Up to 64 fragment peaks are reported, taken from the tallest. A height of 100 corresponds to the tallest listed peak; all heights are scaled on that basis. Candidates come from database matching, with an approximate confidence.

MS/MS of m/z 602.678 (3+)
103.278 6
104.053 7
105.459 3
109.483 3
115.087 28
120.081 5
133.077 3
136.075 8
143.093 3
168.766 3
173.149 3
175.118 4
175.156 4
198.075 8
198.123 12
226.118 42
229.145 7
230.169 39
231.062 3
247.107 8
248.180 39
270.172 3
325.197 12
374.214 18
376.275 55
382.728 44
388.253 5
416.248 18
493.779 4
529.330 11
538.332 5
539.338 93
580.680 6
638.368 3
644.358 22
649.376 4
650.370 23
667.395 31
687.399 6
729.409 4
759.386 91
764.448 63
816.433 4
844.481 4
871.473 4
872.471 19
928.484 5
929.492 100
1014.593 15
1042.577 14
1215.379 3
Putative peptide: (+229.16)-WLDDIGLPQYK(+229.16) (99%)
PTMs: a TMT 6/10/11-plex tag on the N-terminus and a TMT 6/10/11-plex tag on K11
Elemental formula: C80[13C]8H134N16[15N]2O22
Theoretical neutral mass: 1805.0129 Da
Share of listed intensity explained: 77%
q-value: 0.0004
Precursor neutral mass: 1805.012 Da
Stretches of unproven order: none
Labelled peaks: imm Y at 136.075; int PQ-CO at 198.123; int PQ at 226.118; intact tag at 230.169; int DD at 231.062; y2++ at 270.172; y4-NH3++ at 374.214; y1 at 376.275; y4++ at 382.728; a1 at 388.253; b1 at 416.248; b2 at 529.330; y2 at 539.338; b3 at 644.358; y3-NH3 at 650.370; y3 at 667.395; b4 at 759.386; y4 at 764.448; b5 at 872.471; b6 at 929.492; b7 at 1042.577

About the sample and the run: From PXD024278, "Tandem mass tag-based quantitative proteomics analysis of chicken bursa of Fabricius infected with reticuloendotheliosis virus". The analysed material came from Gallus gallus. Bursa ground in liquid nitrogen, TCA/acetone precipitation, SDS lysis, trypsin digestion, TMT labelling and pooling, high-pH reversed-phase fractionation into 6 fractions; nanoLC (EASY-nLC 1000) Q Exactive Plus DDA. Conditions of this sample: strain: specific-pathogen-free chicken; material: bursa of Fabricius; fraction: 5. Cleavage enzyme: trypsin. The spectra come from Q Exactive Plus, and fragmentation was by HCD.